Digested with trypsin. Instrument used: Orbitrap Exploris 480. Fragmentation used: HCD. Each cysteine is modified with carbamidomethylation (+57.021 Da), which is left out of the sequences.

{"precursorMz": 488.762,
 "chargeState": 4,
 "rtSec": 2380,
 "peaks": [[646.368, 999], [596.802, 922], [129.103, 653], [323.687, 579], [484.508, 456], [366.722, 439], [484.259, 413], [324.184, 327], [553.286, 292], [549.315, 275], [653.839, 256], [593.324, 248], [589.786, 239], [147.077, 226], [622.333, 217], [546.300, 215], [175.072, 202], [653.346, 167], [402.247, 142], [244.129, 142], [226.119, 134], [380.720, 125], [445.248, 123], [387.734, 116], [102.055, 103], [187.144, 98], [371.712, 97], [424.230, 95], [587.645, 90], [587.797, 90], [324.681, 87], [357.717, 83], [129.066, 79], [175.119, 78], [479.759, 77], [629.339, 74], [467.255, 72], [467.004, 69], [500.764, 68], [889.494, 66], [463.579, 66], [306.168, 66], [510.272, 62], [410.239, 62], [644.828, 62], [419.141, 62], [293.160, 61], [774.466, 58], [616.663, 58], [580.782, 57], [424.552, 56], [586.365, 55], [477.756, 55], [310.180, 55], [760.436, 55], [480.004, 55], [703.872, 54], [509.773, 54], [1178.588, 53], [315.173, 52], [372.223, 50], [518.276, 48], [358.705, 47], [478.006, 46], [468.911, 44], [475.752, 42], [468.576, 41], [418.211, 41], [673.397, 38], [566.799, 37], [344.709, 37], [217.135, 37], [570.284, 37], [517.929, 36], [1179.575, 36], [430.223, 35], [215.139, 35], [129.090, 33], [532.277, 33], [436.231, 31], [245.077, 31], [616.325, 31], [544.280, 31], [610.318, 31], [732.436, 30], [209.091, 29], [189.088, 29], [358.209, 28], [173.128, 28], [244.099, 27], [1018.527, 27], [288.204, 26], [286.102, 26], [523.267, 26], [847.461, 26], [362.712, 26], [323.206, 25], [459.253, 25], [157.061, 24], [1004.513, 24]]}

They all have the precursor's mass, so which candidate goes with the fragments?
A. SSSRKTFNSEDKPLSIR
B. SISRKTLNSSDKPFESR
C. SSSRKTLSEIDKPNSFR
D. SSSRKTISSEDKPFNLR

Answer: D
Count the b and y ions that match: 10 for A, 3 for B, 17 for C and 30 for D.

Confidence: 99%
Peak annotations: 102.055: Imm-E; 147.077: a2; 157.061: b2-18; 175.072: b2; 175.119: y1; 187.144: int(TI-28); 215.139: int(TI); 244.129: int(DK); 245.077: int(ED); 288.204: y2; 315.173: b6-18(2+); 323.687: y5(2+); 371.712: b7-18(2+); 380.720: b7(2+); 387.734: y6(2+); 402.247: y3; 418.211: b4; 419.141: int(SSED); 424.230: b8(2+); 436.231: b12(3+); 445.248: y7(2+); 467.004: y16(4+); 467.255: y16(4+)+i; 468.576: b13(3+); 468.911: b13(3+)+i; 484.259: precursor-18(4+); 484.508: precursor-17(4+); 500.764: y8-18(2+); 509.773: y8(2+); 510.272: y8(2+)+i; 523.267: b10-18(2+); 532.277: b10(2+); 544.280: y9-18(2+); 546.300: b5; 549.315: y4; 553.286: y9(2+); 580.782: b11-18(2+); 587.797: y10-18(2+); 589.786: b11(2+); 593.324: y15(3+); 596.802: y10(2+); 622.333: y16(3+); 629.339: b6-18; 644.828: b12-18(2+); 646.368: y5; 653.346: y11(2+); 653.839: b12(2+); 703.872: y12(2+); 732.436: a7; 760.436: b7; 774.466: y6; 847.461: b8; 889.494: y7; 1018.527: y8